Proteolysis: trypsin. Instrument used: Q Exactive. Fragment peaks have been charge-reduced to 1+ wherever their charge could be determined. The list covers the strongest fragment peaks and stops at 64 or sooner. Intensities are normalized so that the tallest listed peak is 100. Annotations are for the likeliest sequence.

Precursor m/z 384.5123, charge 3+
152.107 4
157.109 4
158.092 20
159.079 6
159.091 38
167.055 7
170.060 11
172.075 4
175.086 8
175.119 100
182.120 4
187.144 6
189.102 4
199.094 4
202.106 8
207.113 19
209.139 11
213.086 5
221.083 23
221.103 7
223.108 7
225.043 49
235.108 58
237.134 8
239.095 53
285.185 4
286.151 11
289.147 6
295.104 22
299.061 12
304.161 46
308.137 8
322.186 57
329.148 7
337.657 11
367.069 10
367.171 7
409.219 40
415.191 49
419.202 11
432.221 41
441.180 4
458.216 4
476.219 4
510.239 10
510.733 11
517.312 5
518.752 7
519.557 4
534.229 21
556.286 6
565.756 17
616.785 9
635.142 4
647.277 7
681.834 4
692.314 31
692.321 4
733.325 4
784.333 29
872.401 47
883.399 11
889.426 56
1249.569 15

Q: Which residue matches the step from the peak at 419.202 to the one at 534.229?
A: The two peaks differ by 115.027; this matches aspartate (D), residue mass 115.027.

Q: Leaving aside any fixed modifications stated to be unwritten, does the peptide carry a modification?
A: No.

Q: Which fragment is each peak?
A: y1 +R 175.119; y2 +E 304.161; y3 +Q 432.221; y5 +DW 733.325; y5(2+) 367.171; y6 +R 889.426; y7(2+) +F 518.752; b3 +DFR 419.202; b4 +D 534.229; y1-18 157.109; y1-17 158.092; y2-18 286.151; y3-17 415.191; y6-17 872.401; y7-17(2+) 510.239; a2 235.108; int. RDW 458.216; imm W 159.091

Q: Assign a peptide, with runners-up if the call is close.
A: DFRDWQER
Assignment confidence: very strong, 99%
Also possible: none

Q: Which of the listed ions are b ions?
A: b3 and b4.